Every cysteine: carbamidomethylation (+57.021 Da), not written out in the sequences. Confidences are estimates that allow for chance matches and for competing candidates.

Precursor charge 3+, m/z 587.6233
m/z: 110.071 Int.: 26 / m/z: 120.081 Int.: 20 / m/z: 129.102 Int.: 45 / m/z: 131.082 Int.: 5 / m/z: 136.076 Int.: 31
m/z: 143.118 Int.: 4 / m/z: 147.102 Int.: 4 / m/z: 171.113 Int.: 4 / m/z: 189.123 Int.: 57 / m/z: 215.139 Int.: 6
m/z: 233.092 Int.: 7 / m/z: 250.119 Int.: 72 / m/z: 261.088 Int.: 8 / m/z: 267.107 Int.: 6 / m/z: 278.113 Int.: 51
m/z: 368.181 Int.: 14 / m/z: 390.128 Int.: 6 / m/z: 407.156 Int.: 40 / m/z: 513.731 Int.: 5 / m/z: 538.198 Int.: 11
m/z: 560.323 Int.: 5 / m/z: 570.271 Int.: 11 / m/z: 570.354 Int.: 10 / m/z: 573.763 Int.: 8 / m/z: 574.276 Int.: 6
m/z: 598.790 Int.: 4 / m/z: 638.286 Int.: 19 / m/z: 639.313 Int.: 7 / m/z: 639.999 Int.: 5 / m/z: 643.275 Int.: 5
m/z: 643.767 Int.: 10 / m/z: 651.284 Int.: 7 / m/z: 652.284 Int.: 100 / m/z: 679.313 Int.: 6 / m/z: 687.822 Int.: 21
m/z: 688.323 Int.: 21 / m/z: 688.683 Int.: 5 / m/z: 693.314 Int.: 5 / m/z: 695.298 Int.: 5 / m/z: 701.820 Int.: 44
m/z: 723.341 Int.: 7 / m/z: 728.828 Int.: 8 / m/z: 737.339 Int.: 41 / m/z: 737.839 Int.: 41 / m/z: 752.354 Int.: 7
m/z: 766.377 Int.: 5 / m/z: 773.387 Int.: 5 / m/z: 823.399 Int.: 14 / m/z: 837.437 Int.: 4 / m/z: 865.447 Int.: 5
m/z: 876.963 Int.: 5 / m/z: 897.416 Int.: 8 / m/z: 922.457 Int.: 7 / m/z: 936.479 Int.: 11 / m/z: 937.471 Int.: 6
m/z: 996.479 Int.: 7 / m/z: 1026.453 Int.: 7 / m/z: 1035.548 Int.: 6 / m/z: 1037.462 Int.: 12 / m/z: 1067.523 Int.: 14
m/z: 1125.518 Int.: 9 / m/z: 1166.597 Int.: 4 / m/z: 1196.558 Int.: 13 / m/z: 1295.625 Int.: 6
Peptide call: NYEMLKEEHEVAVLG
Confidence: firm
Monoisotopic mass: 1759.8451 Da | Mass error: +1.7 ppm | Intensity explained: 59% | Backbone bonds with an ion: 9 of 14 | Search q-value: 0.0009 | Protein match: Interferon-induced transmembrane protein 3 (IFITM3, Q01628) | Protein positions: 19-33 | Species: Homo sapiens | Precursor neutral mass: 1759.848 Da | Stretches of unproven order: N1-Y2, K6-E8, H9-E10, L14-G15
Peak assignments: 110.071 imm H, 136.076 imm Y, 171.113 y2-H2O, 189.123 y2, 250.119 a2, 261.088 b2-NH3, 267.107 int EH, 278.113 b2, 390.128 b3-NH3, 407.156 b3, 538.198 b4, 643.275 b10-H2O^2+, 643.767 b10-NH3^2+, 651.284 b5, 652.284 b10^2+, 701.820 b11^2+, 728.828 b12-NH3^2+, 737.339 b12^2+, 737.839 b12^2+ M+1, 1037.462 b8

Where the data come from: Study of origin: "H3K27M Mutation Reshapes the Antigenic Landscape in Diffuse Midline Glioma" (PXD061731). The sample derives from Homo sapiens. Which protease was used? None; the peptides were measured undigested. The peptide ions were fragmented by HCD; the mass spectrometer was Orbitrap Exploris 480.